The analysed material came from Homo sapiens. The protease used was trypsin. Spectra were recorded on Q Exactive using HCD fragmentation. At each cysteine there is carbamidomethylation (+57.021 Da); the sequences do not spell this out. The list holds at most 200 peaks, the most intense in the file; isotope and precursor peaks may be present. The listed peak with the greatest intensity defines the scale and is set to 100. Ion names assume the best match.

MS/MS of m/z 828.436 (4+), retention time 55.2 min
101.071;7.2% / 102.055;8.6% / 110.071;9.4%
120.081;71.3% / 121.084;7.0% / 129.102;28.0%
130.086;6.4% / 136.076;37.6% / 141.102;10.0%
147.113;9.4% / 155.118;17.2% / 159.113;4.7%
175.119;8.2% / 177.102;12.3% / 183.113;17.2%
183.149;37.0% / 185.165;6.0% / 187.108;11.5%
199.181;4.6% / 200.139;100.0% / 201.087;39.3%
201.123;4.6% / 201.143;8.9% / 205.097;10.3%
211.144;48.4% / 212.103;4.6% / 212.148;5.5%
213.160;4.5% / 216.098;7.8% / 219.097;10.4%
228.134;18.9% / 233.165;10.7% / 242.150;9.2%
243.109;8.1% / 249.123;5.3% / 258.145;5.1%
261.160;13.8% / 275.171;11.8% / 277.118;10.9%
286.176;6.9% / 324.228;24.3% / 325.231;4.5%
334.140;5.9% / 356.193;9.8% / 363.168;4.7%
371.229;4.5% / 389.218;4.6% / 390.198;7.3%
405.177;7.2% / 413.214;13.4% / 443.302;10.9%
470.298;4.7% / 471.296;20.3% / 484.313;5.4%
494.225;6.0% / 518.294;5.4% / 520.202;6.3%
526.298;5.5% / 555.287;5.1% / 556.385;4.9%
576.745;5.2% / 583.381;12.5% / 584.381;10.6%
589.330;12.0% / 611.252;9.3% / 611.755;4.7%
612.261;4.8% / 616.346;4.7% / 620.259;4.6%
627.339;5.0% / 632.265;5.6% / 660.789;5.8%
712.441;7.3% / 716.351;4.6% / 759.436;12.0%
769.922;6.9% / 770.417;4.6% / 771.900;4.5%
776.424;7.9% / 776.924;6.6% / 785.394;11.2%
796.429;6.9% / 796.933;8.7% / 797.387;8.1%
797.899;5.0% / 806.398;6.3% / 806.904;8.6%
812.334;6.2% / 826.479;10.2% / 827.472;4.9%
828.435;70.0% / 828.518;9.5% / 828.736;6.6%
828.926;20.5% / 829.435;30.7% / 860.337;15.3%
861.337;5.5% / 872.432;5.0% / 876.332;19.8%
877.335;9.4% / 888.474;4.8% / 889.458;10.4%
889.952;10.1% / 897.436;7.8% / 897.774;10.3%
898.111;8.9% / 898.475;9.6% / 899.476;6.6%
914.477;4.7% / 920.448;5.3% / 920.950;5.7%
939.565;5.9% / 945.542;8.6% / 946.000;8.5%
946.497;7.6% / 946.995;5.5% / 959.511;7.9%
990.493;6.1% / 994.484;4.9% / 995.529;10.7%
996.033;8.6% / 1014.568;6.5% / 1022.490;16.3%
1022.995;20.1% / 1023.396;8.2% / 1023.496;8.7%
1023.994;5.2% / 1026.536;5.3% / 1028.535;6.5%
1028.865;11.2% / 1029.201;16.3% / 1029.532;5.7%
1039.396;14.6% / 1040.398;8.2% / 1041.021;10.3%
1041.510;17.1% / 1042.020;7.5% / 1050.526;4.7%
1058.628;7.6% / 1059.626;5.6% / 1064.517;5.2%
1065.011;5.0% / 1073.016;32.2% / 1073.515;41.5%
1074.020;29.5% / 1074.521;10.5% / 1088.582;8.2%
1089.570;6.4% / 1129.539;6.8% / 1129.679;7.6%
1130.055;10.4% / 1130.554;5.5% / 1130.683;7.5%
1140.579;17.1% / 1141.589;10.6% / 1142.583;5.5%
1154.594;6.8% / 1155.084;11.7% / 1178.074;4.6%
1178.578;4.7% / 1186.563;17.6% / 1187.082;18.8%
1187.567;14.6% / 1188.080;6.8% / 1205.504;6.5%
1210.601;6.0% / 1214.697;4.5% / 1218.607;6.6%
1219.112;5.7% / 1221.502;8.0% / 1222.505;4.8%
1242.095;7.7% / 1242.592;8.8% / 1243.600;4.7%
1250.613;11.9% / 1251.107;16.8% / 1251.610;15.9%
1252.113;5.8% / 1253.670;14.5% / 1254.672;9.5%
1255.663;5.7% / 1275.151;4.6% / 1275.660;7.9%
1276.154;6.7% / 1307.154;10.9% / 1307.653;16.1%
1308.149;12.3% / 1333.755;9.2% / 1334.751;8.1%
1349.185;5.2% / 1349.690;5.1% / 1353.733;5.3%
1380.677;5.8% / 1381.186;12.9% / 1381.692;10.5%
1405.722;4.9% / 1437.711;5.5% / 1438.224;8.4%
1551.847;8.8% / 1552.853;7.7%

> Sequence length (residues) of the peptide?
Residues: 30.

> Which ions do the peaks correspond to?
| m/z | ion |
|---|---|
| 101.071 | imm. Q |
| 102.055 | imm. E |
| 120.081 | imm. F |
| 121.084 | imm. F M+1 |
| 129.102 | y1-H2O+ |
| 130.086 | y1-NH3+ |
| 136.076 | imm. Y |
| 147.113 | y1+ |
| 200.139 | a2+ |
| 201.123 | y2-NH3+ |
| 201.143 | a2+ M+1 |
| 228.134 | b2+ |
| 242.150 | int. GIA |
| 258.145 | y3-NH3+ |
| 275.171 | y3+ |
| 324.228 | int. IPL |
| 325.231 | int. IPL M+1 |
| 356.193 | int. LQN |
| 389.218 | int. FLQ |
| 390.198 | y4+ |
| 471.296 | int. PLLF |
| 518.294 | y5+ |
| 584.381 | int. PLLFL |
| 589.330 | y6+ |
| 712.441 | int. PLLFLQ |
| 759.436 | y8+ |
| 797.387 | y15++ |
| 828.435 | precursor++++ |
| 888.474 | y9+ |
| 920.448 | y17++ |
| 920.950 | y17++ M+1 |
| 939.565 | b8+ |
| 959.511 | y10+ |
| 990.493 | y19-CH4SO++ |
| 1022.490 | y19++ |
| 1022.995 | y19++ M+1 |
| 1023.496 | y19++ M+2 |
| 1023.994 | y19++ M+3 |
| 1028.535 | y28+++ |
| 1028.865 | y28+++ M+1 |
| 1029.201 | y28+++ M+2 |
| 1029.532 | y28+++ M+3 |
| 1041.021 | y20-CH4SO++ |
| 1073.016 | y20++ |
| 1073.515 | y20++ M+1 |
| 1074.020 | y20++ M+2 |
| 1074.521 | y20++ M+3 |
| 1178.074 | y22-NH3++ |
| 1178.578 | y22-NH3++ M+1 |
| 1218.607 | y23-CH4SO++ |
| 1219.112 | y23-CH4SO++ M+1 |
| 1242.095 | y23-NH3++ |
| 1242.592 | y23-NH3++ M+1 |
| 1250.613 | y23++ |
| 1251.107 | y23++ M+1 |
| 1251.610 | y23++ M+2 |
| 1252.113 | y23++ M+3 |
| 1275.151 | y24-CH4SO++ |
| 1275.660 | y24-CH4SO++ M+1 |
| 1276.154 | y24-CH4SO++ M+2 |
| 1307.154 | y24++ |
| 1307.653 | y24++ M+1 |
| 1308.149 | y24++ M+2 |
| 1380.677 | y13+ |

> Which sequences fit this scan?
1. NIPLLFLQNITGFM[+15.9949]VGREYEAEGIAKDGAK (99%)

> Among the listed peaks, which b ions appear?
b2 and b8.